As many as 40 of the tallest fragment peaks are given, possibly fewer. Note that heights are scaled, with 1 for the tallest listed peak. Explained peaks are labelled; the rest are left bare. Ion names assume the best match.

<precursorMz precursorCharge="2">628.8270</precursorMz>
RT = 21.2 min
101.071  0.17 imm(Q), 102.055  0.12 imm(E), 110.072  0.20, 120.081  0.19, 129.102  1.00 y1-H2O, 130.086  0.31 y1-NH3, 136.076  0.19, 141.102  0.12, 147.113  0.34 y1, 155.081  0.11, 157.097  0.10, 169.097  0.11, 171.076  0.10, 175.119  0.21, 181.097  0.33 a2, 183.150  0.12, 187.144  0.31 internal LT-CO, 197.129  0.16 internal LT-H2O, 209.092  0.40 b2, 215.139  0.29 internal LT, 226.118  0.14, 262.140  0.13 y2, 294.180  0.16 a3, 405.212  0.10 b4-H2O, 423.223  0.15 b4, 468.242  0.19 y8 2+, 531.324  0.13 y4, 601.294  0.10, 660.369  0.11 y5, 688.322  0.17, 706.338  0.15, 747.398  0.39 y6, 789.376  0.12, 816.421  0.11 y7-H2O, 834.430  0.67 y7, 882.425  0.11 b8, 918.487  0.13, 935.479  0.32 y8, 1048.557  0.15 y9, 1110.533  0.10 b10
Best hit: [Gln->pyro-Glu]-QPLTSSERIDK
Match probability: 99%
Calculated mass: 1255.6408 Da
Error: -1.1 ppm
Explained intensity: 74%
Bond coverage: 9 of 10
Source protein: Interleukin-6 (IL6, P05231)
Protein positions: 45-55
Observed mass: 1255.639 Da
Order not fixed by the main ion series: Q1-P2

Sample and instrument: Species of origin: Homo sapiens. Experimental condition: material: PBMC supernatant (secretome). The proteins were cleaved with trypsin. MS2 fragmentation method: HCD.